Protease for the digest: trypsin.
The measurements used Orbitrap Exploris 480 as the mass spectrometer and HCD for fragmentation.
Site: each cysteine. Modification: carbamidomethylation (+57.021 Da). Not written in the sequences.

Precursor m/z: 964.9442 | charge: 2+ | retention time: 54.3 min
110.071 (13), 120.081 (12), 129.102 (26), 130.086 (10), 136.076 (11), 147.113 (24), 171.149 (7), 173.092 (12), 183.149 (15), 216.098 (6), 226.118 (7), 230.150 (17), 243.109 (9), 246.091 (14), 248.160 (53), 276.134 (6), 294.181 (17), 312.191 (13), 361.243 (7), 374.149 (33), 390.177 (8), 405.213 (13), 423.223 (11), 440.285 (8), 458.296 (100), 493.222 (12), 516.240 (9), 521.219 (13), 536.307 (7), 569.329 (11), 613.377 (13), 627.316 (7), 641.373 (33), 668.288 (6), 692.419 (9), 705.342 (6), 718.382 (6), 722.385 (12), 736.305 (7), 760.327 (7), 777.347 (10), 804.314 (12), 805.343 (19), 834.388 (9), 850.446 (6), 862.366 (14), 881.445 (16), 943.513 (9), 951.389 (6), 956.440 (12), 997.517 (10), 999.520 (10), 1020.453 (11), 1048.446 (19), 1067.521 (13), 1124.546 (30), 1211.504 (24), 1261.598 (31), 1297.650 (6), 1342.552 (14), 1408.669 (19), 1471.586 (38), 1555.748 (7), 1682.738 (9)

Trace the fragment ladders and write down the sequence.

A precursor at m/z 964.9442 with charge 2+ means a neutral mass of 1927.874 Da.

Take water plus a proton (19.018) as the start and read the y series from the C-terminus:
y1 147.113: +128.095 = K
y2 248.160: +101.047 = T
y3 361.243: +113.083 = L/I
y4 458.296: +97.053 = P
y6 718.382: +260.086 = a gap that fits E + M (order open)
y7 881.445: +163.063 = Y
y8 1067.521: +186.076 = W
y9 1124.546: +57.025 = G
y10 1261.598: +137.052 = H
y11 1408.669: +147.071 = F
y12 1555.748: +147.079 = F
The last y ion falls 373.13 short of MH+, which corresponds to a gap, not read here

Stepping through the b ions from the N-terminus, beginning from a proton (1.007):
b2 246.091: +245.084 = a gap that fits M + N (order open)
b3 374.149: +128.058 = Q
b4 521.219: +147.070 = F
b5 668.288: +147.069 = F
b6 805.343: +137.055 = H
b7 862.366: +57.023 = G
b8 1048.446: +186.080 = W
b9 1211.504: +163.058 = Y
b10 1342.552: +131.048 = M
b11 1471.586: +129.034 = E

Together the steps give (245.084 Da)QFFHGWYMEPLTK, with each open stretch written as its mass. Mass does not tell L from I, so L stands for either.

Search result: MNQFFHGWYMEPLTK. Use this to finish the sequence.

245.084 Da is MN, whose residues add up to 245.083.
Total: 1927.875 Da calculated, 1927.874 Da from the precursor.

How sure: 99%
Assigned peaks:
110.071 → H immonium
120.081 → F immonium
129.102 → y1-H2O
130.086 → y1-NH3
136.076 → Y immonium
147.113 → y1
230.150 → y2-H2O
243.109 → internal-NQ
246.091 → b2
248.160 → y2
276.134 → internal-QF
294.181 → internal-PLT-H2O
312.191 → internal-PLT
361.243 → y3
374.149 → b3
390.177 → internal-NQF
440.285 → y4-H2O
458.296 → y4
493.222 → a4
521.219 → b4
569.329 → y5-H2O
668.288 → b5
718.382 → y6
736.305 → b11++
777.347 → a6
805.343 → b6
862.366 → b7
881.445 → y7
956.440 → parent-NH3++
1020.453 → a8
1048.446 → b8
1067.521 → y8
1124.546 → y9
1211.504 → b9
1261.598 → y10
1342.552 → b10
1408.669 → y11
1471.586 → b11
1555.748 → y12